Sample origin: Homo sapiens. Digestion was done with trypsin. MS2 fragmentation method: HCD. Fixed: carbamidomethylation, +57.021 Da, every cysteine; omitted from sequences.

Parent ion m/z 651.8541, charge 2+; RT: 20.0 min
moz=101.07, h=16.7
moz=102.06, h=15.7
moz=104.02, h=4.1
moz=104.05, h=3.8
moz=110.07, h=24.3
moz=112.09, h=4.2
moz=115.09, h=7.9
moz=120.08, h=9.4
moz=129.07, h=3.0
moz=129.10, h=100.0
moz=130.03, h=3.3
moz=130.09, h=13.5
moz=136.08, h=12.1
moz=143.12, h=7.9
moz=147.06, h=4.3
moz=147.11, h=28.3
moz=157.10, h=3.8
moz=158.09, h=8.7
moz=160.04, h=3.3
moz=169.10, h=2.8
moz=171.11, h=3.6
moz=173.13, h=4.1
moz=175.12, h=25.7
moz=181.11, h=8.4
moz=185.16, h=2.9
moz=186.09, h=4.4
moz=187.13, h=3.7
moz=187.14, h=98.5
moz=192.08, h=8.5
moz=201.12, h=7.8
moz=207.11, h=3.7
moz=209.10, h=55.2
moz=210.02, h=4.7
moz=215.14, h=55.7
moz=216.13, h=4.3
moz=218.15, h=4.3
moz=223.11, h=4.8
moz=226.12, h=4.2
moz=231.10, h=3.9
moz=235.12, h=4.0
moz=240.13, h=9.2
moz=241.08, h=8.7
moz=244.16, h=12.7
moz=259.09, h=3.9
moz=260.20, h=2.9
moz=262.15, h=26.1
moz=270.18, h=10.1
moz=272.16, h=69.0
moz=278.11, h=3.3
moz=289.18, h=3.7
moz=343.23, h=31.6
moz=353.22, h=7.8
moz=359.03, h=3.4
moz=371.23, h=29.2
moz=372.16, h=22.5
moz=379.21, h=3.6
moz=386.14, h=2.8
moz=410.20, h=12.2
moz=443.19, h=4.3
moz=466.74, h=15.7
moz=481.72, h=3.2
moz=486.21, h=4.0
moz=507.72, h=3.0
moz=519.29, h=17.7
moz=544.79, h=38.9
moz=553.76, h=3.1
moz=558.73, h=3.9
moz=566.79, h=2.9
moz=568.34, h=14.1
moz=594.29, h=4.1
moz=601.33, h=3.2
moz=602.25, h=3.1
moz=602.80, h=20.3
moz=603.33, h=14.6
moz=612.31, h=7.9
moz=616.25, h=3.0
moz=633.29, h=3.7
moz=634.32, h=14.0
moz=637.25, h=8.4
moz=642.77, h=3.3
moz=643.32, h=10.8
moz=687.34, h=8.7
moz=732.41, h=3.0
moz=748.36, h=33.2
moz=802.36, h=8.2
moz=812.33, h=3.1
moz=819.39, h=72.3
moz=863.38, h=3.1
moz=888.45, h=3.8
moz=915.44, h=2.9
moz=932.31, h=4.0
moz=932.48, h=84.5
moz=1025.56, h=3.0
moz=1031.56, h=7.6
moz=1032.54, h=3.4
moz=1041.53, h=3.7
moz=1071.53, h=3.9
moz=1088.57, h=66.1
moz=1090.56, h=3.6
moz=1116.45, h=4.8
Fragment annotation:
y1: 175.12
y2: 262.15
y4: 519.29
y5: 634.32
y6: 748.36
y7: 819.39
y7++: 410.20
y8: 932.48
y8++: 466.74
y9: 1031.56
y10: 1088.57
y10++: 544.79
y11++: 601.33
b2: 215.14
b3: 272.16
b4: 371.23
y1-NH3: 158.09
y7-NH3: 802.36
y8-NH3: 915.44
y10-NH3: 1071.53
b4-H2O: 353.22
a2: 187.14
a3: 244.16
a4: 343.23
internal GV-CO: 129.10
internal LG-CO: 143.12
internal GV: 157.10
internal LG: 171.11
internal AN: 186.09
internal LGV: 270.18
imm(E): 102.06
imm(R-NH3): 112.09
Proposed sequence: TLGVIANDKESR
Estimated probability: 99%
Molecular formula: C54H95N17O20 | Theoretical neutral mass: 1301.6939 Da | Bond coverage: 10 of 11 | Organism: Homo sapiens | Measured neutral mass: 1301.694 Da